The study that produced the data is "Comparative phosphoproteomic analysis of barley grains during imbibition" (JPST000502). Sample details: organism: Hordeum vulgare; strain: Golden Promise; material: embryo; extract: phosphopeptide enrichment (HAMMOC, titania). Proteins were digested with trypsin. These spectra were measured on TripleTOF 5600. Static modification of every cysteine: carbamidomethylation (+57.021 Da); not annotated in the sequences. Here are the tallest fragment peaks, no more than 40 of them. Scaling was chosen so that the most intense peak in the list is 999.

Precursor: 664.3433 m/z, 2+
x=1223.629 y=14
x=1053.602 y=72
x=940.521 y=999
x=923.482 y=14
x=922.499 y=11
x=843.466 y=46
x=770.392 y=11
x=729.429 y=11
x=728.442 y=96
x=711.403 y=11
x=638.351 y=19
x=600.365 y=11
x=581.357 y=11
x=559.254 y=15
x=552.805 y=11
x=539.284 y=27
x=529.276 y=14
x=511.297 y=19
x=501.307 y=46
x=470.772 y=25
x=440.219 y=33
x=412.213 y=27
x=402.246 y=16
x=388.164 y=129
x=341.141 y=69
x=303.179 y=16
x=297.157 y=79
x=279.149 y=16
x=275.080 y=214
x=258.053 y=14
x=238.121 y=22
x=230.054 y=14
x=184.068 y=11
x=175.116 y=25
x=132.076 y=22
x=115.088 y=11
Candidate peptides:
1. NCIPDQVVVQR [0.50]
2. NCLPDQVVVQR [0.50]
I/L variants: identical fragment masses.
Measured neutral mass: 1326.672 Da
Annotated peaks, taking the likeliest candidate:
175.116,y1
258.053,b2-NH3
275.080,b2
303.179,y2
388.164,b3
402.246,y3
470.772,y8²⁺
501.307,y4
539.284,int PDQVV
638.351,int PDQVVV
711.403,y6-NH3
728.442,y6
843.466,y7
922.499,y8-H2O
923.482,y8-NH3
940.521,y8
1053.602,y9